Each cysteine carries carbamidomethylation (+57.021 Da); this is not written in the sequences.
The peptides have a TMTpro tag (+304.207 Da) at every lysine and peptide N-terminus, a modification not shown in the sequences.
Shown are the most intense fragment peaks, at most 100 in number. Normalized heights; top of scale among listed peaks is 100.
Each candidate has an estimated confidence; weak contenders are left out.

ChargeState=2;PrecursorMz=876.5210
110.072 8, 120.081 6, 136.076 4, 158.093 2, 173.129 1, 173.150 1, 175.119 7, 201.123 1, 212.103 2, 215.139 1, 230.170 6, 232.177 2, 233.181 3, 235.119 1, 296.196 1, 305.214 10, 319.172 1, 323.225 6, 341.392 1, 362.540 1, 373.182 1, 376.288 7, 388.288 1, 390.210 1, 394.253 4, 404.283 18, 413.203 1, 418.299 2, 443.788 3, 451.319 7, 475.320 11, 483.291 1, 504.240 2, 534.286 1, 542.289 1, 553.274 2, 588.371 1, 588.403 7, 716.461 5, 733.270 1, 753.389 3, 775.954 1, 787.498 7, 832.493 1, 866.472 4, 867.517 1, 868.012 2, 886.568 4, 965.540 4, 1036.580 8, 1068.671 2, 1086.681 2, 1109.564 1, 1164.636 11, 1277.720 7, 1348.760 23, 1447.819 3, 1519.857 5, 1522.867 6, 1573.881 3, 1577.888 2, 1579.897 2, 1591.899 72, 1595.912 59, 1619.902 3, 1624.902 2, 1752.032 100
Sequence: VAIQAVLSLYASGR
Certainty: 0.99
Mods: only the fixed ones
Precursor mass error: +0.5 ppm
Bonds covered: 12 of 13
Precursor neutral mass: 1751.027 Da
Peptide ends: one end was not made by the enzyme
Order not shown by the fragments: S12-G13
Ions assigned: 136.076 [Imm-Y] | 158.093 [y1-NH3] | 175.119 [y1] | 305.214 [tag ion] | 319.172 [y3] | 373.182 [y4-NH3] | 376.288 [a1] | 390.210 [y4] | 404.283 [b1] | 475.320 [b2] | 553.274 [y5] | 588.403 [b3] | 716.461 [b4] | 753.389 [y7] | 787.498 [b5] | 866.472 [y8] | 867.517 [precursor-H2O++] | 868.012 [precursor-NH3++] | 886.568 [b6] | 965.540 [y9] | 1036.580 [y10] | 1068.671 [b8-H2O] | 1086.681 [b8] | 1164.636 [y11] | 1277.720 [y12] | 1348.760 [y13] | 1752.032 [precursor]

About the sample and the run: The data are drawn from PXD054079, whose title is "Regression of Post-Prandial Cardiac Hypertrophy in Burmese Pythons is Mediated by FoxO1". Biological source: Python bivittatus. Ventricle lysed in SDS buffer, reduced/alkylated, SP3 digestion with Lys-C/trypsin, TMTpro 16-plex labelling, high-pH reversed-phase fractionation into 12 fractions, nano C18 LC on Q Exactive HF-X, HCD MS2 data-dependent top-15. Recorded for this sample: material: heart ventricle tissue; mixed: pooled feeding timepoints (TMT multiplex). Proteins were proteolysed with trypsin. The instrument in this experiment was Q Exactive HF-X. Fragment m/z values are singly charged equivalents where a charge could be assigned, and as recorded otherwise.